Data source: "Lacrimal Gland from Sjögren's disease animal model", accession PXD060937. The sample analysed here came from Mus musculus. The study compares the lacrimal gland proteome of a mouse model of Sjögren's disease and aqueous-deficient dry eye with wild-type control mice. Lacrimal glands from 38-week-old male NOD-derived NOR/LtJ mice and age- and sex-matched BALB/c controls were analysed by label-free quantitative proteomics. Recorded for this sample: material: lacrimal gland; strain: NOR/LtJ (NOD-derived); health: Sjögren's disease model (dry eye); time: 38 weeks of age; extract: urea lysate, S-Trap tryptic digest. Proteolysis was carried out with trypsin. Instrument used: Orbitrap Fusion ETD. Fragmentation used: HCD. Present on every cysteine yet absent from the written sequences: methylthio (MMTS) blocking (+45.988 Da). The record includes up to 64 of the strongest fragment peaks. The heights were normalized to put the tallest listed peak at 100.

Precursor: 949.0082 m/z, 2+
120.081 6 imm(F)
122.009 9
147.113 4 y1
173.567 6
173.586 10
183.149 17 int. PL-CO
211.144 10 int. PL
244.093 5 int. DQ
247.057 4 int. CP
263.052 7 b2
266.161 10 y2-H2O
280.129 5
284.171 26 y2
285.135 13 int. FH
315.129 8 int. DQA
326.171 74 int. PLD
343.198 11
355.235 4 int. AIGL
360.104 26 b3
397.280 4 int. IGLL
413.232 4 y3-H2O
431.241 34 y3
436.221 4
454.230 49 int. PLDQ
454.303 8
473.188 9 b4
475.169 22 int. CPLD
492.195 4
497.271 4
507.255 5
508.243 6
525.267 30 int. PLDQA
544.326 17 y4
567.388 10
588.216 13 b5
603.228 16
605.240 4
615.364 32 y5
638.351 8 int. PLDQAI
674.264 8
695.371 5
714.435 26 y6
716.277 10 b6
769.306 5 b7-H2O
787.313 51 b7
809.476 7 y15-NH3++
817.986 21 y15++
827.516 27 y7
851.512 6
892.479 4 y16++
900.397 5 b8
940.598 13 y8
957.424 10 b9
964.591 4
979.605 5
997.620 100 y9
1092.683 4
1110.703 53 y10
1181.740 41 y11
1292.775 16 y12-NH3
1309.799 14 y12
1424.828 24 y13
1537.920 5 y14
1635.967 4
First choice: [+42.0106]-ACPLDQAIGLLVAIFHK (0.99)
Calculated monoisotopic mass: 1896.0001 Da
Error: +0.9 ppm
Bonds covered: 16 of 16
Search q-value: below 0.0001
Source protein: Protein S100-A6 (S100a6, P14069)
Location: 2-18
Species: Mus musculus
Measured neutral mass: 1896.002 Da
Residues the ladder does not order: none